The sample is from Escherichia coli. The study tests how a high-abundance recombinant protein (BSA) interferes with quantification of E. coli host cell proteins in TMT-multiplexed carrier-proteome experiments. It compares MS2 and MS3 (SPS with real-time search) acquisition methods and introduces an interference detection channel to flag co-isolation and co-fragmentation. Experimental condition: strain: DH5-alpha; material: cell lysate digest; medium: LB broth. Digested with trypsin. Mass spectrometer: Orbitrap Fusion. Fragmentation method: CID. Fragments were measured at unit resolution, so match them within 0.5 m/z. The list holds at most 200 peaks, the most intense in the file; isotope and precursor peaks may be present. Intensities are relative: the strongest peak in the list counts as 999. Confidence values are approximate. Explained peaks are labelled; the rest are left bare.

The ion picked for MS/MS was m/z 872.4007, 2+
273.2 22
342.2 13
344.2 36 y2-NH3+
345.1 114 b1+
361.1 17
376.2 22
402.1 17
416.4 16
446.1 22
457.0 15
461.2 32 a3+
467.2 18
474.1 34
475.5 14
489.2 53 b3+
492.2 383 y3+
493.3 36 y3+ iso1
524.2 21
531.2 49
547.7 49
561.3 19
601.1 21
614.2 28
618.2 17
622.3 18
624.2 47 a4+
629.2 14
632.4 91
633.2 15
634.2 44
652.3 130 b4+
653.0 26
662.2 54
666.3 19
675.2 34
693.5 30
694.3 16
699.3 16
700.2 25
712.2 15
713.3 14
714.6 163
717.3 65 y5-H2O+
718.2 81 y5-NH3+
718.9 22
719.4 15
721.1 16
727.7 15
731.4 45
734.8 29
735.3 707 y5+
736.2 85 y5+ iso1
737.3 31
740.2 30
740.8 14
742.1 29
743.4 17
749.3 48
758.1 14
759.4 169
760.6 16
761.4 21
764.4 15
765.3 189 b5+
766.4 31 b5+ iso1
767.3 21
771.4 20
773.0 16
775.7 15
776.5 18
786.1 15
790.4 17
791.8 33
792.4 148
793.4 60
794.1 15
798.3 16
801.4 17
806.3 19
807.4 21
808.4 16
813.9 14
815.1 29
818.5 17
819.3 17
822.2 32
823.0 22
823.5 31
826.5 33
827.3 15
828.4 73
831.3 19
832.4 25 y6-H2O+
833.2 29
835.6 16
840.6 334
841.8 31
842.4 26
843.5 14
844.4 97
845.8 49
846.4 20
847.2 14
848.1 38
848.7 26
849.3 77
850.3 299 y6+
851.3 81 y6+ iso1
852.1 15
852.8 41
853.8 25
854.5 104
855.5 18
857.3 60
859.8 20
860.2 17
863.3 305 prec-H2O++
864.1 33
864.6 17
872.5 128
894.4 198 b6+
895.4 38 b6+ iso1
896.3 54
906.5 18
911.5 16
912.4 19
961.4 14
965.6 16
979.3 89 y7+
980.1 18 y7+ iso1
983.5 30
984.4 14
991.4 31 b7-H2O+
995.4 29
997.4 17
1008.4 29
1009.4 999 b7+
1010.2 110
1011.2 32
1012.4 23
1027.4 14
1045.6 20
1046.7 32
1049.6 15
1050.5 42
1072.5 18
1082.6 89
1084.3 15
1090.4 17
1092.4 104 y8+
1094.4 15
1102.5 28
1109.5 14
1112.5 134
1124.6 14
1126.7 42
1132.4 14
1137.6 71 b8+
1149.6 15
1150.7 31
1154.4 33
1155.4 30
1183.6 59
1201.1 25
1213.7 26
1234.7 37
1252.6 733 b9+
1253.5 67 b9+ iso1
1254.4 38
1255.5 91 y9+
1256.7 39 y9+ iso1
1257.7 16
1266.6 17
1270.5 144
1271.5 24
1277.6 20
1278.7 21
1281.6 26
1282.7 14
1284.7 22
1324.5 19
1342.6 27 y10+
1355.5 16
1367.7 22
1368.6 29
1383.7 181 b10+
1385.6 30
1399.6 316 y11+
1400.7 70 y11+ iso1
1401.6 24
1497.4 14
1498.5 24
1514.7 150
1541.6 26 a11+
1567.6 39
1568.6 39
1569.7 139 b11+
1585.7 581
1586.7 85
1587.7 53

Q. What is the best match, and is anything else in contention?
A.
- [TMT6plex]-DGSYLEDQDMWR, secure